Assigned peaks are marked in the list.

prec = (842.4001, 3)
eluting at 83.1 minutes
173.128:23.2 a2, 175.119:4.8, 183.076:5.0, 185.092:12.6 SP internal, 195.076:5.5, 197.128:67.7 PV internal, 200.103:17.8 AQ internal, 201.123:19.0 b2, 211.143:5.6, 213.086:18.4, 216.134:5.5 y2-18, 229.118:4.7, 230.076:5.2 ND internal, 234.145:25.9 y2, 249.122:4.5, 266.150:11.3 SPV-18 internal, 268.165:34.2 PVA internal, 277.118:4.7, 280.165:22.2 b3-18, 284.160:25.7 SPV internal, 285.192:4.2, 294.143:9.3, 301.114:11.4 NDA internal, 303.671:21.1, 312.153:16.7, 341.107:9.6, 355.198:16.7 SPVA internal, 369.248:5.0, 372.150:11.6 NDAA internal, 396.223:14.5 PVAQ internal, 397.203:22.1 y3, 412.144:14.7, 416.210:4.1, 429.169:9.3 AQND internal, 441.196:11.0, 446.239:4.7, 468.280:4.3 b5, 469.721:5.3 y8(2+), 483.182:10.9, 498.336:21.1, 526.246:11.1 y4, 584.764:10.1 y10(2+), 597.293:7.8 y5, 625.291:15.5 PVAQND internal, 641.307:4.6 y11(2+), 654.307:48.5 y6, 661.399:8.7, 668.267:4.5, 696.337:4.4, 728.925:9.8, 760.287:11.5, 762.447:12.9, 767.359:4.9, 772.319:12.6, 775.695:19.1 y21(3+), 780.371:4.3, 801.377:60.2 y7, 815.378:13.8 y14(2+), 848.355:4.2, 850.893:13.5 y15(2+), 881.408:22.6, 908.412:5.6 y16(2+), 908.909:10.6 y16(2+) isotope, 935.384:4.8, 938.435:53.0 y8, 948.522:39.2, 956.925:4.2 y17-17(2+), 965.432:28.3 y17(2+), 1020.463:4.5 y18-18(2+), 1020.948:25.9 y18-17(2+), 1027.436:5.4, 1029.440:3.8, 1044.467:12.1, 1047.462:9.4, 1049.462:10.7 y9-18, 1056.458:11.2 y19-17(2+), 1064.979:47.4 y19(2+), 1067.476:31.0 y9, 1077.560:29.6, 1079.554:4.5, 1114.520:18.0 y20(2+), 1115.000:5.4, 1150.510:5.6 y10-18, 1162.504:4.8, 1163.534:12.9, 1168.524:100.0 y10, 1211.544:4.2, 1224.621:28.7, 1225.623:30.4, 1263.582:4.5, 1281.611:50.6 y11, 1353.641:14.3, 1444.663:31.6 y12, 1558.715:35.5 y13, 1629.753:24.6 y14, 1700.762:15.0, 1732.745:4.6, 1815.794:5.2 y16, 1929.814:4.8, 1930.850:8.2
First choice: ISPVAQNDAANYITEHFGAEYSK (99%)
Molecular formula: C112H165N29O38
Cleavages seen: 20 of 22
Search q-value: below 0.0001
From protein: DNA topoisomerase 1 (topA, A0AAX1K4Q7)
Organism: Streptococcus mutans
Observed mass: 2524.178 Da
Order not fixed by the main ion series: I1-S2, S22-K23

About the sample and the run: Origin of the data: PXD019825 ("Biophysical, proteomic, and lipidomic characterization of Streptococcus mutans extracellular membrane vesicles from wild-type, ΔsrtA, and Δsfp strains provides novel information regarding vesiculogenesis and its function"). The sample derives from Streptococcus mutans serotype C. Recorded for this sample: material: cytoplasmic membrane; medium: Terleckyj defined medium; genotype: wild type. Digestion: trypsin. The data come from Q Exactive HF.